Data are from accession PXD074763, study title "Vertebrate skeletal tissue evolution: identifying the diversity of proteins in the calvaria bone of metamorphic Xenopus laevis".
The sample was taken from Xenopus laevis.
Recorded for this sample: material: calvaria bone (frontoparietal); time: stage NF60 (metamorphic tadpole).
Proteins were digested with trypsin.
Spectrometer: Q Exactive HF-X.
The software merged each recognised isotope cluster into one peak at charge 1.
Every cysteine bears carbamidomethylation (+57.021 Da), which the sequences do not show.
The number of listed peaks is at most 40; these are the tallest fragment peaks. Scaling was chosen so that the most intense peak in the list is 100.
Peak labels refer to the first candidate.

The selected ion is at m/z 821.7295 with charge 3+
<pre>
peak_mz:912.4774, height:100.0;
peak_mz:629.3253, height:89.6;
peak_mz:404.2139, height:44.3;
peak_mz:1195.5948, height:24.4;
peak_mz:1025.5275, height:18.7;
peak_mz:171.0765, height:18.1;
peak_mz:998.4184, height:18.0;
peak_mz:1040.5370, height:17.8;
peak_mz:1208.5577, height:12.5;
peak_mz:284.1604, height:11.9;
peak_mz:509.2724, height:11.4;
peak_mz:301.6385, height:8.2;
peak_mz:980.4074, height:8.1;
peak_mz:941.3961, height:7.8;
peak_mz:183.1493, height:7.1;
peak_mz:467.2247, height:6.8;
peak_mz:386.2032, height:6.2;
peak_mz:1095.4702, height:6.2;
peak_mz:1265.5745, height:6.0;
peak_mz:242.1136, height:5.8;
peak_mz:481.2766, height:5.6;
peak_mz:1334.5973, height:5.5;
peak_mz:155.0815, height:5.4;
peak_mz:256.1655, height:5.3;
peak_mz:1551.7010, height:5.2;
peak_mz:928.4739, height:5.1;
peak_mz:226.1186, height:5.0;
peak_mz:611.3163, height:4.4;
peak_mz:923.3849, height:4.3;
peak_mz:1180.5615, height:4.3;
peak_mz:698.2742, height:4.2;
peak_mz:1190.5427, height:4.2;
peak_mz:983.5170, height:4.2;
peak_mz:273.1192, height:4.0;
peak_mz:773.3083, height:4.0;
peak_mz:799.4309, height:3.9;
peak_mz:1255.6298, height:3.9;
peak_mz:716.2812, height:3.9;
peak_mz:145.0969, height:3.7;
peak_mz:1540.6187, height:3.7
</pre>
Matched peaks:
- 155.0815: internal GP
- 171.0765: internal P(+15.99)G
- 226.1186: internal GPA
- 242.1136: internal GAP(+15.99)
- 273.1192: internal GSAG
- 284.1604: internal P(+15.99)GL
- 629.3253: y7
- 698.2742: b9-H2O
- 716.2812: b9
- 773.3083: b10
- 799.4309: y9
- 912.4774: y10
- 923.3849: b12-H2O
- 941.3961: b12
- 980.4074: b13-H2O
- 983.5170: y11
- 998.4184: b13
- 1040.5370: y12
- 1095.4702: b14
- 1180.5615: a15
- 1190.5427: b15-H2O
- 1208.5577: b15
- 1255.6298: y15
- 1265.5745: b16
- 1334.5973: b17-H2O
- 1551.7010: b20
Hits:
  GSDGSGGPTGPAGPIGSAGAP(+15.99)GLP(+15.99)GAP(+15.99)GAK (low, 40%)
Observed mass: 2462.167 Da